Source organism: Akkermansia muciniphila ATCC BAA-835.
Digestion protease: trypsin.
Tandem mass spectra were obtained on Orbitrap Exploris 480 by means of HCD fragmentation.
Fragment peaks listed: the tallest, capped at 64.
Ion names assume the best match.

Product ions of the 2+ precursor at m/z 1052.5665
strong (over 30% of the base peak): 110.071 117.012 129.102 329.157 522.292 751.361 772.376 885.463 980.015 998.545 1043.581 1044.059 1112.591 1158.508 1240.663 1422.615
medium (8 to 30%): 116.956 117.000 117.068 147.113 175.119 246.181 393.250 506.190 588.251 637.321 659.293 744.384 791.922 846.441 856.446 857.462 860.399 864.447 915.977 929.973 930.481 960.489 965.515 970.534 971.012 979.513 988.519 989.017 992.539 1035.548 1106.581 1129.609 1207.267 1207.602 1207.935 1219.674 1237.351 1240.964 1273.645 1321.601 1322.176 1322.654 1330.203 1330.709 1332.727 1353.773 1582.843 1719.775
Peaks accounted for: 129.102 -> y1-18; 147.113 -> y1; 246.181 -> y2; 329.157 -> b3; 393.250 -> y3; 506.190 -> int NDEF; 522.292 -> y4; 588.251 -> b5; 637.321 -> y5; 659.293 -> b6; 744.384 -> a7; 751.361 -> y6; 772.376 -> b7; 791.922 -> b14(2+); 846.441 -> y7-18; 856.446 -> b15(2+); 857.462 -> a8; 864.447 -> y7; 885.463 -> b8; 929.973 -> b16(2+); 930.481 -> b16(2+) 13C; 965.515 -> y17-18(2+); 979.513 -> b17(2+); 980.015 -> b17(2+) 13C; 992.539 -> y8; 998.545 -> b9; 1044.059 -> prec-17(2+); 1106.581 -> y9; 1112.591 -> b10; 1219.674 -> y10; 1353.773 -> b12; 1582.843 -> b14
Candidate: RGDMQALLLNKINDEFVK (99%)
Theoretical neutral mass: 2103.1147 Da | Mass error: +1.8 ppm | Bonds covered: 14 of 17 | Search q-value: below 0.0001 | Protein match: Hyalurononglucosaminidase (Amuc_0052, B2ULA9) | Protein positions: 248-265 | Neutral mass: 2103.118 Da